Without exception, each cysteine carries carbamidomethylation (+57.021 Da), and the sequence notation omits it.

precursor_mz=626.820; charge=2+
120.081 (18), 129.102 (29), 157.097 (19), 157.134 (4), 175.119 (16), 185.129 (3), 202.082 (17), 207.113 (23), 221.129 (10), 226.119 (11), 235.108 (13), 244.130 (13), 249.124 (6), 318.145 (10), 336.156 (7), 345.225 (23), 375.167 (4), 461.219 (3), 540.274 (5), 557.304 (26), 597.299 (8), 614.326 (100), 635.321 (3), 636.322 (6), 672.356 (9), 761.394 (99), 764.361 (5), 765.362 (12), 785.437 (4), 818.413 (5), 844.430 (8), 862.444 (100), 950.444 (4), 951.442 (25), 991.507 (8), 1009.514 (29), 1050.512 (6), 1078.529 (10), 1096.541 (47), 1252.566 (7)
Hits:
#1 GVSFTFGPDAVR [0.99]
Mods: none
Elemental formula: C57H85N15O17
Calculated monoisotopic mass: 1251.6248 Da
From protein: Serine/threonine-protein phosphatase (g.8105, A0A1B6GV15)
Observed mass: 1251.625 Da
Peak annotations:
120.081  imm(F)
129.102  a2
157.097  b2
175.119  y1
207.113  int SF-CO
221.129  int FT-CO
226.119  b3-H2O
235.108  int SF
244.130  b3
249.124  int FT
318.145  int SFT-H2O
336.156  int SFT
345.225  y3
540.274  y5-NH3
557.304  y5
597.299  y6-NH3
614.326  y6
761.394  y7
844.430  y8-H2O
862.444  y8
991.507  y9-H2O
1009.514  y9
1078.529  b11
1096.541  y10

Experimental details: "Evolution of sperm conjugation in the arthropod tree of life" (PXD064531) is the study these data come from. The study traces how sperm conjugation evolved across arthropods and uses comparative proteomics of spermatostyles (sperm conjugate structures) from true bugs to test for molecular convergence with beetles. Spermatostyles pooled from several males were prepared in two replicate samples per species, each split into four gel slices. Conditions of this sample: organism: Cuerna striata; material: spermatostyles (pooled from several males); extract: SDS-PAGE gel slice, in-gel tryptic digest; fraction: gel slice 3. The peptides come from proteins digested with trypsin. Instrument | Orbitrap Fusion Lumos.